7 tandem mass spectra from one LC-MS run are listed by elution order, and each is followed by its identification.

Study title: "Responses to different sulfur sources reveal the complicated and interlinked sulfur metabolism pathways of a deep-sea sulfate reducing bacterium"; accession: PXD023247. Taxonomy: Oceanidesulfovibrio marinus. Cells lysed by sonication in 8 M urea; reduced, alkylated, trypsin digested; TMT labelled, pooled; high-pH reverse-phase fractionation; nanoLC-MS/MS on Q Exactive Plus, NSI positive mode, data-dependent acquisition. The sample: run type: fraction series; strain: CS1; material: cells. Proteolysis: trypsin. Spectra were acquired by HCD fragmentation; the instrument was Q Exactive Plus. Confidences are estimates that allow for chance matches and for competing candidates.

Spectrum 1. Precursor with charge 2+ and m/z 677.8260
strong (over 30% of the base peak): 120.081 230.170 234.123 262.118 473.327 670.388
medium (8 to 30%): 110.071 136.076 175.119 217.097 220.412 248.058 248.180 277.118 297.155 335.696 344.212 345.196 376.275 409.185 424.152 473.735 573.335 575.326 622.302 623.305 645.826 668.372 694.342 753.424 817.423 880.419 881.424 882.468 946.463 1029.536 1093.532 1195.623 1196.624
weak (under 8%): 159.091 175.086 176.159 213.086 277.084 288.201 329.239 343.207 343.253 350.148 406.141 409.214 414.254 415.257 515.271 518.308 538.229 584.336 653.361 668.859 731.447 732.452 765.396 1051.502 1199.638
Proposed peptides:
* NFFEM[+15.9949]PPSTIR | 99%
Formula: C61H91N15O18S
Precursor error: -0.9 ppm
Matched intensity: 53%
Taxon: Oceanidesulfovibrio marinus
Explained peaks:
120.081: imm F
175.119: y1
234.123: a2
262.118: b2
277.084: internal-EM[+15.9949]
277.118: internal-FE
288.201: y2
335.696: y6^2
406.141: internal-FEM[+15.9949]-18
409.185: b3
409.214: y7^2
424.152: internal-FEM[+15.9949]
473.735: y8^2
538.229: b4
573.335: y5
645.826: precursor-64^2
653.361: y6-17
670.388: y6
753.424: y7-64
817.423: y7
882.468: y8-64
946.463: y8
1029.536: y9-64
1093.532: y9

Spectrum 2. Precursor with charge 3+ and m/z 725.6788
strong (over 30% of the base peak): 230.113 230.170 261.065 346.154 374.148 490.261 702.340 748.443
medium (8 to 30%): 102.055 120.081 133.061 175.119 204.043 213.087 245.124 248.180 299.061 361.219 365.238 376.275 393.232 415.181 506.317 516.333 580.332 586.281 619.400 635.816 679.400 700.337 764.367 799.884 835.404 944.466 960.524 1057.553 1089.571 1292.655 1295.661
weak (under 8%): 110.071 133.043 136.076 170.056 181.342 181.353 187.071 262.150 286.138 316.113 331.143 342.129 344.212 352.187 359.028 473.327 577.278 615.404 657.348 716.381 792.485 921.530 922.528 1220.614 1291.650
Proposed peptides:
* [+229.1629]-NPTDFHTEVEQAAFEPN | 99%
Formula: C93[13C]4H140N23[15N]O33
Precursor error: +1.2 ppm
Matched intensity: 30%
Explained peaks:
102.055: imm E
110.071: imm H
120.081: imm F
133.061: y1
213.087: y2-17
230.113: y2
230.170: intact tag
342.129: y3-17
344.212: b1
577.278: b8-18^2
586.281: b8^2
635.816: b9^2
700.337: b10^2
764.367: b11^2
799.884: b12^2
835.404: b13^2

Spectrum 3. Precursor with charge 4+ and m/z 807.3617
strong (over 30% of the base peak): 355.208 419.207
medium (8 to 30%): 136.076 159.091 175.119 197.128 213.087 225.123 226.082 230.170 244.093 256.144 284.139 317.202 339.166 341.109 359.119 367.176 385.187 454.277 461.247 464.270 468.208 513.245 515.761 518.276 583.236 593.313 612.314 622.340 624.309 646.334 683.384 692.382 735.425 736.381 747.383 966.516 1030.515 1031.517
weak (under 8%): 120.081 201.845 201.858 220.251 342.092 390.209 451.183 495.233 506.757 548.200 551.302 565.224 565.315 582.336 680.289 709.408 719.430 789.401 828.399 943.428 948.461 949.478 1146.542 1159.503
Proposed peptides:
* [+229.1629]-GYTANPDLYDNGWDQQSEDGFYASQR | 90%
Formula: C138[13C]4H197N36[15N]O50
Precursor error: +1.9 ppm
Matched intensity: 16%
Taxon: Oceanidesulfovibrio marinus
Explained peaks:
120.081: imm F
136.076: imm Y
159.091: imm W
175.119: y1
230.170: intact tag
390.209: y3
461.247: y4
551.302: b3
622.340: b4
624.309: y5
736.381: b5
828.399: y7
943.428: y8
948.461: b7
1159.503: y10

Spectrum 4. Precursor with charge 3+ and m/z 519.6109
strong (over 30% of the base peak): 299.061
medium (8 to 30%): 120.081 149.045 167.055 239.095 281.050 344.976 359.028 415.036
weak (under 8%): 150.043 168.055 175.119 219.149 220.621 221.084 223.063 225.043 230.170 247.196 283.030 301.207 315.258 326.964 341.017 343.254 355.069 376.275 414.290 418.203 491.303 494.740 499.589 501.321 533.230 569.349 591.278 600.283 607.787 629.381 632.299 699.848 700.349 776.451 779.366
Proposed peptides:
* [+229.1629]-AISQFFVDQDR with an M+2 precursor | 90%
Formula: C67[13C]4H108N17[15N]O21
Matched intensity: 16%
Taxon: Oceanidesulfovibrio marinus
Explained peaks:
120.081: imm F
175.119: y1
230.170: intact tag
301.207: b1
414.290: b2
418.203: y3
501.321: b3
533.230: y4
629.381: b4
632.299: y5
776.451: b5
779.366: y6

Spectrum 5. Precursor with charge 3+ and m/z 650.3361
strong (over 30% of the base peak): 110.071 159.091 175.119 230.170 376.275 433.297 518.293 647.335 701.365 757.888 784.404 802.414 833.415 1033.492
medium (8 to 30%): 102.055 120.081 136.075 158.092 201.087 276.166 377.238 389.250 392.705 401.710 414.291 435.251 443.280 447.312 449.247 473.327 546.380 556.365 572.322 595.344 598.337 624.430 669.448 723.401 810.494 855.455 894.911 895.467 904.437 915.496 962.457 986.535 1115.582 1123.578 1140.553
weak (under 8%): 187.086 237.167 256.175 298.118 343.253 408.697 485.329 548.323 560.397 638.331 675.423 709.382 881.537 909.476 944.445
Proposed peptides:
* [+229.1629]-VNEETLAEWEEITR with an M+1 precursor | 99%
Formula: C82[13C]4H135N20[15N]O30
Matched intensity: 55%
Taxon: Oceanidesulfovibrio marinus
Explained peaks:
102.055: imm E
158.092: y1-17
159.091: imm W
175.119: y1
201.087: internal-AE
230.170: intact tag
276.166: y2
389.250: y3
408.697: y6-17^2
443.280: b2
518.293: y4
572.322: b3
647.335: y5
701.365: b4
784.404: b5-18
802.414: b5
833.415: y6
915.496: b6
944.445: y7-18
962.457: y7
986.535: b7
1033.492: y8
1115.582: b8

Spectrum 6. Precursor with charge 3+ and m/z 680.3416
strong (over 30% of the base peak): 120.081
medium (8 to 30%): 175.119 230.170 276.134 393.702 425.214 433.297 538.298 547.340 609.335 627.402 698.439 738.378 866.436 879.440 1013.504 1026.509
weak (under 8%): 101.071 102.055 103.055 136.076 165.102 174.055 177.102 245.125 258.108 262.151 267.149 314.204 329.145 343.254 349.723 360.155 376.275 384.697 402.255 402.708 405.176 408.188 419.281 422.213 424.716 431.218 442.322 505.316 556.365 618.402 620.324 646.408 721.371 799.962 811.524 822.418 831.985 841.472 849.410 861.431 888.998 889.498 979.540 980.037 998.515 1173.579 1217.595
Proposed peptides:
* [+229.1629]-ATW[+31.9898]TTGFFQEAIYSR | 90%
Formula: C91[13C]4H136N21[15N]O28
Precursor error: +1.5 ppm
Matched intensity: 65%
Taxon: Oceanidesulfovibrio marinus
Explained peaks:
101.071: imm Q
102.055: imm E
120.081: imm F
136.076: imm Y
175.119: y1
230.170: intact tag
245.125: y2-17
258.108: internal-QE
262.151: y2
276.134: internal-FQ
329.145: internal-QEA
402.255: b2
405.176: internal-FQE
408.188: y3-17
424.716: y7-18^2
425.214: y3
538.298: y4
609.335: y5
620.324: b3
721.371: b4
738.378: y6
822.418: b5
849.410: y7-17
861.431: b6-18
866.436: y7
879.440: b6
998.515: a7
1013.504: y8
1026.509: b7
1173.579: b8
1217.595: y10

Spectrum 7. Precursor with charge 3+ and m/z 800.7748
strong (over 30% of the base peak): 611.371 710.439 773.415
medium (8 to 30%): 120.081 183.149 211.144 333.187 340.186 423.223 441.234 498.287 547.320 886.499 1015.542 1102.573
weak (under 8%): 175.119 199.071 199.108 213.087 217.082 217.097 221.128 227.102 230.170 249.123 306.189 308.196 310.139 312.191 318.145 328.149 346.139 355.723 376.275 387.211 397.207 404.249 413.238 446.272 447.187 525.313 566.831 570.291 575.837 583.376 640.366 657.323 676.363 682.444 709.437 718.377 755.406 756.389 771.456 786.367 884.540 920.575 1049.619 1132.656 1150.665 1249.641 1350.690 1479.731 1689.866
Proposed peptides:
* [+229.1629]-GPNIVPLETFSELPETIGTR with an M+1 precursor | 99%
Formula: C105[13C]4H176N25[15N]O34
Matched intensity: 82%
Explained peaks:
120.081: imm F
175.119: y1
183.149: internal-PL-28
199.071: internal-SE-18
199.108: internal-PE-28
211.144: internal-PL
217.082: internal-SE
221.128: internal-TF-28
227.102: internal-PE
230.170: intact tag
249.123: internal-TF
310.139: internal-PET-18
328.149: internal-PET
333.187: y3
340.186: internal-PLE
387.211: y7^2
441.234: internal-PLET
446.272: y4
498.287: b3
547.320: y5
583.376: a4
611.371: b4
676.363: y6
682.444: a5
710.439: b5
755.406: y7-18
756.389: y7-17
773.415: y7
886.499: y8
920.575: b7
1015.542: y9
1049.619: b8
1102.573: y10
1132.656: b9-18
1150.665: b9
1249.641: y11
1350.690: y12
1479.731: y13
1689.866: y15